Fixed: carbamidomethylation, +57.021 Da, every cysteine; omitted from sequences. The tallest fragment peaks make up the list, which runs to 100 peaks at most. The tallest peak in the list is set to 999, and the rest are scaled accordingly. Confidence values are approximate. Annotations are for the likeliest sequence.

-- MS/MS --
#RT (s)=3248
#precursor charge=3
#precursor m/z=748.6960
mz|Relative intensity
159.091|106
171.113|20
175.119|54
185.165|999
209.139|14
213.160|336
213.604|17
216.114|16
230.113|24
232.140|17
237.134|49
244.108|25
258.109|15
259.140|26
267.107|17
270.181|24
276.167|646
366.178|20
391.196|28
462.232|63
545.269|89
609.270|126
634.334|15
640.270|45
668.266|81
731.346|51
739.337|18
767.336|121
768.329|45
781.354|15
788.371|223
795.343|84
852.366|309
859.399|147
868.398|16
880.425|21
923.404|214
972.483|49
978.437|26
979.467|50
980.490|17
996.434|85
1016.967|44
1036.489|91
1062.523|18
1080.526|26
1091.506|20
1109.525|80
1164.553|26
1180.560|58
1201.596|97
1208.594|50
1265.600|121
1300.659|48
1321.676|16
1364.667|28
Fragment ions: 175.119 -> y1 +R, 276.167 -> y2 +T, 391.196 -> y3 +D, 462.232 -> y4 +A, 609.270 -> y5 +M[Oxidation], 795.343 -> y6 +W, 852.366 -> y7 +G, 923.404 -> y8 +A, 1036.489 -> y9 +L, 1164.553 -> y10 +Q, 1265.600 -> y11 +T, 1364.667 -> y12 +V, 213.160 -> b2 +VL, 270.181 -> b3 +G, 880.425 -> b8, 1080.526 -> b10 +VT, 1208.594 -> b11 +Q, 1321.676 -> b12 +L, 259.140 -> y2-NH3, 545.269 -> y5-CH4SO, 731.346 -> y6-CH4SO, 788.371 -> y7-CH4SO, 1201.596 -> y11-CH4SO, 1300.659 -> y12-CH4SO, 1062.523 -> b10-H2O, 185.165 -> a2, 171.113 -> LG internal, 209.139 -> HV-CO internal, 216.114 -> GW-CO internal, 230.113 -> TQ internal, 237.134 -> HV internal, 244.108 -> GW internal, 258.109 -> EQ internal, 267.107 -> EH internal, 366.178 -> EHV internal, 159.091 -> W immonium
Best hit: VLGSEQEHVTQLAGWM[Oxidation]ADTR
Confidence: confident
Mods: oxidation on M16 | Elemental formula: C95H150N28O33S | Calculated mass: 2243.0641 Da | Measured neutral mass: 2243.066 Da | Order not fixed by the main ion series: V1-L2, S4-H8

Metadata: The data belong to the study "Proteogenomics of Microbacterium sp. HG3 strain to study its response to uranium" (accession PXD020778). Material from Microbacterium sp. was analysed. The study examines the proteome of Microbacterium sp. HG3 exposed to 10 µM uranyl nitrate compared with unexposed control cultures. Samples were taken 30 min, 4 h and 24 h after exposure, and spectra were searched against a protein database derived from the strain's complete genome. Sample details: strain: HG3. enzyme=trypsin. Tandem mass spectra were obtained on Q Exactive HF.